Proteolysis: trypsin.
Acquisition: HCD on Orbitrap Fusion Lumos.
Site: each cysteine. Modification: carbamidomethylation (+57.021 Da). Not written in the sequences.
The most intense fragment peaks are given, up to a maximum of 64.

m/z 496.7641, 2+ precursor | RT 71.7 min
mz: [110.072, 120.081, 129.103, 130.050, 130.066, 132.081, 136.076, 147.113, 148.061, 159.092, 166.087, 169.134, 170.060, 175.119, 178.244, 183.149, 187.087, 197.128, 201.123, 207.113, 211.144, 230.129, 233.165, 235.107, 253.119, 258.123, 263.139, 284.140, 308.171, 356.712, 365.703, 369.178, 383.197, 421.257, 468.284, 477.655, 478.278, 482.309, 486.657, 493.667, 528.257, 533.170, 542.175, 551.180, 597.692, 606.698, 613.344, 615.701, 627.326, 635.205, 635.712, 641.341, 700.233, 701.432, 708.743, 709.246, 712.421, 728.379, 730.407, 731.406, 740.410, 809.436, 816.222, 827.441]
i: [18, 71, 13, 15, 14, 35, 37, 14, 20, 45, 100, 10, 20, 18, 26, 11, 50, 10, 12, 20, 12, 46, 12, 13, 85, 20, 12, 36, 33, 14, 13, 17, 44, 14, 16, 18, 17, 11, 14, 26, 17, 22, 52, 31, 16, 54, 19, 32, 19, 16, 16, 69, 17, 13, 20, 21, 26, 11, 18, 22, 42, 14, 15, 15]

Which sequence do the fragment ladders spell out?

The neutral mass of the precursor (m/z 496.7641, 2+) is 991.514 Da.

The b ions, taken from the N-terminus, build up from a proton (1.007):
b 308.171: +307.164 = residues not identified by this step
b 421.257: +113.086 = L/I
b 478.278: +57.021 = G
b 641.341: +163.063 = Y
b 740.410: +99.069 = V
b 827.441: +87.031 = S
MH+ - H2O - last b ion: 147.07 = F

From these steps alone: {307.164}LGYVSF. Leu and Ile weigh the same, so both are written L.

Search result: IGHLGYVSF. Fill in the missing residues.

- IGH: calculated 307.164, observed 307.164
The whole peptide comes to 991.513 Da, against 991.514 measured.

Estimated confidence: very strong, 99%
Peak annotations:
166.087 → y1
253.119 → y2
308.171 → b3
421.257 → b4
478.278 → b5
641.341 → b6
740.410 → b7
827.441 → b8
235.107 → y2-H2O
809.436 → b8-H2O
613.344 → a6
110.072 → H immonium
120.081 → F immonium
136.076 → Y immonium